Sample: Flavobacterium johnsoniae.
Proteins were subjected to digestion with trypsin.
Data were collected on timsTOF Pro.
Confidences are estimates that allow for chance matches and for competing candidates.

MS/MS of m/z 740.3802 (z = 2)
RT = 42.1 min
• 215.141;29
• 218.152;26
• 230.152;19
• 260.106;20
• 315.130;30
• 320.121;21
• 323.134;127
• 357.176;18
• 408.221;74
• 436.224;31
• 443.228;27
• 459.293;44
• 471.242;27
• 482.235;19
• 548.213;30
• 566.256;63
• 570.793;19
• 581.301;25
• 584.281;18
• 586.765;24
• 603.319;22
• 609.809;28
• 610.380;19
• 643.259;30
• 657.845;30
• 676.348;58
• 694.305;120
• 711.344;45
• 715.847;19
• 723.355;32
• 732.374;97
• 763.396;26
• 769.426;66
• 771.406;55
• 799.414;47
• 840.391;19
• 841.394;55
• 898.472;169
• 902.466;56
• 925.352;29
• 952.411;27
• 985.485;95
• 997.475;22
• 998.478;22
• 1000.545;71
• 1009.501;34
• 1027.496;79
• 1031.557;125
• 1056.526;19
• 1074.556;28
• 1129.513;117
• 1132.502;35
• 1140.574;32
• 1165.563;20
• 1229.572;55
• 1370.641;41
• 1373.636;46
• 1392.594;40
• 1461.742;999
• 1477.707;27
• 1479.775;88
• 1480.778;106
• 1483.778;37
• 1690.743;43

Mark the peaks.
  218.152 y2+
  459.293 y4+
  769.426 y6+
  898.472 y7+
  1027.496 y8+
  1140.574 y9+
  570.793 y9++
  676.348 y11++
  711.344 b6+
  1009.501 y8-H2O+
  323.134 b3-NH3+
  436.224 b4-NH3+
  694.305 b6-NH3+
  840.391 b7-H2O+
  1132.502 b9-NH3+
  357.176 internal-NLE

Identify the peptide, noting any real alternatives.
QPNLEEFYQIAK
Conf.: 99%

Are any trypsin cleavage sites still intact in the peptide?
The peptide contains none.

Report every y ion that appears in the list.
y2, y4, y6, y7, y8, y9 and y11.

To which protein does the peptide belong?
Helix-turn-helix domain protein (Fjoh_4372, A5FBP6), residues 40 to 51.